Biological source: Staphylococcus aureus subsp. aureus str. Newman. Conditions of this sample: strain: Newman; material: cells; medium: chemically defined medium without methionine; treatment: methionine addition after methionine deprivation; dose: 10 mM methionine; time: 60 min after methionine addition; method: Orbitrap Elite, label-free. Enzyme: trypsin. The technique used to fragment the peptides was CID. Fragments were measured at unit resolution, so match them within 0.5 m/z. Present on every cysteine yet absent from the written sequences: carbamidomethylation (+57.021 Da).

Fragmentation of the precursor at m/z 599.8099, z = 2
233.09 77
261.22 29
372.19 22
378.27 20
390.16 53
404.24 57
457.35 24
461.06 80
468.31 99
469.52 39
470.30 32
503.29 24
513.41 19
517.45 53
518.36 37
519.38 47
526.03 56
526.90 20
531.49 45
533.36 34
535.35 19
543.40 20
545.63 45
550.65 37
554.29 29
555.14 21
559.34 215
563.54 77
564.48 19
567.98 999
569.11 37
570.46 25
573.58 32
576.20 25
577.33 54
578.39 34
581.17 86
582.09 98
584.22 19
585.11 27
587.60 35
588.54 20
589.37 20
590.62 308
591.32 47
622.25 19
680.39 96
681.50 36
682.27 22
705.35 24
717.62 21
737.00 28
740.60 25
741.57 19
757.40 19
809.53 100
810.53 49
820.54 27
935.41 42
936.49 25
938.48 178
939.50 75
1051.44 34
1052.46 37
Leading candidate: M[+15.9949]IEEYITKR
Confidence: 99%
Formula: C52H87N13O17S
Monoisotopic mass: 1197.6064 Da
Mass error: -0.9 ppm
Share of listed intensity explained: 27%
Protein's organism: Staphylococcus aureus
Precursor neutral mass: 1197.605 Da
Identified fragments: {"a2": 233.09, "b2": 261.22, "b3-H2O": 372.19, "b3": 390.16, "y3": 404.24, "parent-H2O^2+": 590.62, "y5": 680.39, "y5 M+1": 681.50, "b5": 682.27, "y6": 809.53, "y6 M+1": 810.53, "y7": 938.48, "y7 M+1": 939.50}